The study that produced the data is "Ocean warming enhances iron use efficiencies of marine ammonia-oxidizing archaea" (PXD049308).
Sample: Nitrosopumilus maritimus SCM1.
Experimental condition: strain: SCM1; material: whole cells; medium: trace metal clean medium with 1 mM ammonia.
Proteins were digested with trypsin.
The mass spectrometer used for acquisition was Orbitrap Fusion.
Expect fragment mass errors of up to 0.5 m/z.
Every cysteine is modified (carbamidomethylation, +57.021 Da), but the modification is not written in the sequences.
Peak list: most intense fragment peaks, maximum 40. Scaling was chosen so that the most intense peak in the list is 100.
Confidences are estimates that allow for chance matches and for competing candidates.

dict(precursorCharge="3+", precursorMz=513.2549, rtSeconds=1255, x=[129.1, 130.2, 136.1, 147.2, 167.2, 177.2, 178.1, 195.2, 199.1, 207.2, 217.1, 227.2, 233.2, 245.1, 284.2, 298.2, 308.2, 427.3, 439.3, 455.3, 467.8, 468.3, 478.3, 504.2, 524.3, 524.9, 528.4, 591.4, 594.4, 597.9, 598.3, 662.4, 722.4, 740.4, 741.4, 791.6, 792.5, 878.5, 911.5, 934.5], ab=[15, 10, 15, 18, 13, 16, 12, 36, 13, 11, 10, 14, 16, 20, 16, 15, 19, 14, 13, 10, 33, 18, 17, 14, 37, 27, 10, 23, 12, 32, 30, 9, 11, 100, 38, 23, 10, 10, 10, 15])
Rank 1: EDVFIGHPDMLHK
Reliability: 99%
Other possibilities: none
Precursor error: +2.2 ppm
Matched intensity: 50%
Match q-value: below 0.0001
Protein match: Radical SAM domain protein (Nmar_0336, A9A448)
Location: 79-91
Order not fixed by the main ion series: E1-D2, G6-H7, P8-D9
Fragment annotation:
129.1: y1-H2O
147.2: y1
199.1: y3++
217.1: a2
227.2: b2-H2O
245.1: b2
284.2: y2
439.3: y7++ or b8-H2O++
467.8: y8++
524.3: y9++
528.4: y4
597.9: y10++
722.4: y6-H2O
740.4: y6
741.4: y6 M+1
934.5: y8